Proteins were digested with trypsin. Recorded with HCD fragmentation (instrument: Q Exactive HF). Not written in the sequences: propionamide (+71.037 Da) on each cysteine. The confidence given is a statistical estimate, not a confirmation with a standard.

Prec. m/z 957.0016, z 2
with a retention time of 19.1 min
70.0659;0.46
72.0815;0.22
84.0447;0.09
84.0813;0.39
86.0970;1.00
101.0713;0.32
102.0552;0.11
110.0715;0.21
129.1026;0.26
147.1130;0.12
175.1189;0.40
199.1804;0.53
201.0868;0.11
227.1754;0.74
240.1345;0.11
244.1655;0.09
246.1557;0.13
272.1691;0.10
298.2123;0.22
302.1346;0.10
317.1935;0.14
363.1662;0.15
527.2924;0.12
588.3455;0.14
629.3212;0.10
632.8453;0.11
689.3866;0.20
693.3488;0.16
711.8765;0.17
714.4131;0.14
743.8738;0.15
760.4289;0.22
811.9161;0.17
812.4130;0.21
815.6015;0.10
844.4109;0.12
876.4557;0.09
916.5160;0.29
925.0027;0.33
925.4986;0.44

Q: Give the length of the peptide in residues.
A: It has 20 residues.

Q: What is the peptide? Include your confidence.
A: IIAETGAGM[+15.9949]HGVATATVAAR 99%

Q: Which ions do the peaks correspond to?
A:
72.0815  V immonium
84.0447  E-H2O immonium
86.0970  L/I immonium
102.0552  E immonium
110.0715  H immonium
175.1189  y1
199.1804  a2
201.0868  internal AE
227.1754  b2
246.1557  y2
298.2123  b3
302.1346  internal AET
317.1935  y3
527.2924  y11++
588.3455  y6
629.3212  y13++
689.3866  y7
693.3488  y15++
711.8765  y16-CH4SO++
743.8738  y16++
760.4289  y8
916.5160  y10
925.0027  parent-CH4SO++
925.4986  parent-CH4SO++ 13C